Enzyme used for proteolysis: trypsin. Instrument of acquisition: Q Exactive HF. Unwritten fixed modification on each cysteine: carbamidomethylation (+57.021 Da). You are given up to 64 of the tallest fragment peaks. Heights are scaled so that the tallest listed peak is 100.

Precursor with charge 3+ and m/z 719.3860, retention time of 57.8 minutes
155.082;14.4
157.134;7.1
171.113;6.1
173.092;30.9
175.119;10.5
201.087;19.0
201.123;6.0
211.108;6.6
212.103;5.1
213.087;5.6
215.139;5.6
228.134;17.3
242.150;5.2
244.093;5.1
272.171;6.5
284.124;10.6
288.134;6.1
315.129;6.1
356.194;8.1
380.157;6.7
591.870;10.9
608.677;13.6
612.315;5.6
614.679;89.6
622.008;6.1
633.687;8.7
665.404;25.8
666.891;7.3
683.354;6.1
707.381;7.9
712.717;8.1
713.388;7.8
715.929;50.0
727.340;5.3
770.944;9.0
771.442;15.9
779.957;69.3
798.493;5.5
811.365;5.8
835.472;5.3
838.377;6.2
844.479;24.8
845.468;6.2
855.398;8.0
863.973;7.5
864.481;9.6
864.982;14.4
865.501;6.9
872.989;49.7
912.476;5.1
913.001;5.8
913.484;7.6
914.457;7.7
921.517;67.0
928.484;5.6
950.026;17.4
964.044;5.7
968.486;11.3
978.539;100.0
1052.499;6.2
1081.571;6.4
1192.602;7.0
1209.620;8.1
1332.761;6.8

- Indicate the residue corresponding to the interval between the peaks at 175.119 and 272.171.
  They sit 97.052 apart, and that matches proline (P) (residue mass 97.053).

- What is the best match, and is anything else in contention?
  1. AEGGPGEQTFATLVGLSLRPR: 99%

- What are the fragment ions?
  155.082 internal-GP, 171.113 internal-GL, 173.092 a2, 175.119 y1, 201.087 b2, 201.123 internal-LS, 212.103 internal-GGP, 215.139 internal-TL, 244.093 internal-EGG, 272.171 y2, 284.124 internal-PGE, 315.129 b4, 591.870 y11^2, 633.687 y18^3, 665.404 y12^2, 713.388 precursor-H2O^3, 715.929 y13^2, 771.442 y14-NH3^2, 779.957 y14^2, 798.493 y7, 835.472 y15-H2O^2, 844.479 y15^2, 864.481 y16-NH3^2, 864.982 y16-NH3^2 isotope, 872.989 y16^2, 913.001 y17-NH3^2, 921.517 y17^2, 950.026 y18^2, 978.539 y19^2